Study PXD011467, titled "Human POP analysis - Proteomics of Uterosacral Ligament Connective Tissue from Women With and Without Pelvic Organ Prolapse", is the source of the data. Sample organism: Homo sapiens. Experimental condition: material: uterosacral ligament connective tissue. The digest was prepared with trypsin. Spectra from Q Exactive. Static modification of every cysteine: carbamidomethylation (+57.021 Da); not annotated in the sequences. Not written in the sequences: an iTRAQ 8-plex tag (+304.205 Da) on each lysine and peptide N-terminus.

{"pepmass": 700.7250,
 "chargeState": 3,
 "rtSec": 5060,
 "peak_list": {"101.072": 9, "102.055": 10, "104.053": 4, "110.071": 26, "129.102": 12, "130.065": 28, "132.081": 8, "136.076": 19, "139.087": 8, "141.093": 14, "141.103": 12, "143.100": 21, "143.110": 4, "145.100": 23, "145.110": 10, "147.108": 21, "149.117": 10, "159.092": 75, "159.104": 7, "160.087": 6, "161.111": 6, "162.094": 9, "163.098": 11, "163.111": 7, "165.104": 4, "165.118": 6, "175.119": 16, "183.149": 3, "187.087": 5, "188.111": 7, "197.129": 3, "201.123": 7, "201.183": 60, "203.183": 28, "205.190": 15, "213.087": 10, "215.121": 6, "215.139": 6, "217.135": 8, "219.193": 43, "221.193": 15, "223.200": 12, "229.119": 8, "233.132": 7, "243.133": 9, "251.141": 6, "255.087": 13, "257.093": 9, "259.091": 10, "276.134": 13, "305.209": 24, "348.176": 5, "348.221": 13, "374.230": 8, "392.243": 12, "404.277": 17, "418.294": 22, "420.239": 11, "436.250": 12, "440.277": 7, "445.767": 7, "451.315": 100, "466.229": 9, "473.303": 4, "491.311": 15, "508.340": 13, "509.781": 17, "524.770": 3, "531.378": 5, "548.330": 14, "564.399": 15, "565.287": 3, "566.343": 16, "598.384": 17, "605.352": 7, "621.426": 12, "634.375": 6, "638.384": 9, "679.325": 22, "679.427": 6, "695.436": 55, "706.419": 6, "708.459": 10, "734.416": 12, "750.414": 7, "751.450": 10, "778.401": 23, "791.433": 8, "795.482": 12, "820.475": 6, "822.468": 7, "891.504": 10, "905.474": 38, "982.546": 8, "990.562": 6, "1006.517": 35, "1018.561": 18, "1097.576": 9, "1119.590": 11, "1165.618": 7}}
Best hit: MENVLDLWSSGLK (confidence 0.99)
Modified residues: only the fixed ones | Formula: C80[13C]14H154N22[15N]2O27S | Theoretical neutral mass: 2099.1546 Da | Matched intensity: 27% | Cleavages seen: 12 of 12 | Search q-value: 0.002 | Protein: Centrosomal protein POC5 (POC5, Q8NA72) | Species: Homo sapiens | Residues the ladder does not order: none
Fragment matches: y1 at 451.315, Imm-W at 159.092, b6 at 1006.517, cleaved tag at 305.209, b4 at 778.401, b3 at 679.325, y2 at 564.399, y5 at 795.482, b1 at 436.250, y3 at 621.426, b7 at 1119.590, y4 at 708.459, b5 at 891.504, Imm-E at 102.055, y8²⁺ at 605.352, Imm-M at 104.053, b2 at 565.287